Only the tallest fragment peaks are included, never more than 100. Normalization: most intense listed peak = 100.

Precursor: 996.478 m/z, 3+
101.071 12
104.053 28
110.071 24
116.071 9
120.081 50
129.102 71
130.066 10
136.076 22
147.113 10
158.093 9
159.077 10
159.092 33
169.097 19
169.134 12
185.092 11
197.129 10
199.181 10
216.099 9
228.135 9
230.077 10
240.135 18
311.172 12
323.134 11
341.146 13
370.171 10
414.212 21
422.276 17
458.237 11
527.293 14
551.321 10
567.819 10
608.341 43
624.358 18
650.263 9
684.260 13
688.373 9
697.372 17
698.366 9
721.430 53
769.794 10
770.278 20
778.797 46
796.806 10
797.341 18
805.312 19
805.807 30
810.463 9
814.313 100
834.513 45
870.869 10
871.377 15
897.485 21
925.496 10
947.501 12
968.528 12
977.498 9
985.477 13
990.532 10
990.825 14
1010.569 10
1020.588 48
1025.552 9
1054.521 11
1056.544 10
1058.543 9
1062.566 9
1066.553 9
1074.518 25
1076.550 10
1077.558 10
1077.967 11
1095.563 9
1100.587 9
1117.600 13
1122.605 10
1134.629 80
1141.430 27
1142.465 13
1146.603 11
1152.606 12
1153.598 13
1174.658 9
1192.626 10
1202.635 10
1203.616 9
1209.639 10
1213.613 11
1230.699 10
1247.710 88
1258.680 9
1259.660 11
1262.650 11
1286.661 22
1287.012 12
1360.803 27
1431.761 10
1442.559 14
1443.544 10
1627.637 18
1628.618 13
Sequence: ASDGDTHLGGDDWDNAIINWIIGEFKK
How sure: near certain
Chemical formula: C133H195N35O44; Share of listed intensity explained: 59%; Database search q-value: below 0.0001; Observed mass: 2986.412 Da; Residues whose order the peaks leave open: A1-S2, D3-H7, G9-D12, W13-D14, F25-K26
Interpreted peaks: 814.313 b16^2+; 1247.710 y10; 1134.629 y9; 129.102 y1-H2O; 721.430 y6; 120.081 immonium F; 1020.588 y8; 778.797 b15^2+; 834.513 y7; 608.341 y5; 159.092 immonium W; 805.807 b16-NH3^2+; 1141.430 b12; 1360.803 y11; 110.071 immonium H; 414.212 INW internal; 770.278 b15-NH3^2+; 805.312 b16-H2O^2+; 797.341 b8; 1627.637 b16; 624.358 y10^2+; 422.276 y3; 871.377 b17^2+ isotope; 1442.559 b14; 684.260 b7; 1117.600 y9-NH3; 1152.606 y20^2+; 1262.650 y22-H2O^2+; 147.113 y1; 567.819 y9^2+; 769.794 b15-H2O^2+; 159.077 b2; 230.077 DN internal; 1230.699 y10-NH3; 870.869 b17^2+; 551.321 y4; 1058.543 y18-H2O^2+; 228.135 IN internal

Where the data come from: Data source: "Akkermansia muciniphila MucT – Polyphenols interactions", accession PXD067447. organism=Akkermansia muciniphila ATCC BAA-835. Sample details: strain: MucT (ATCC BAA-835); material: cells; medium: basal medium; treatment: vehicle control; time: 21 h. The peptides come from proteins digested with trypsin. Fragmentation was carried out by HCD, with Orbitrap Exploris 480 as the instrument.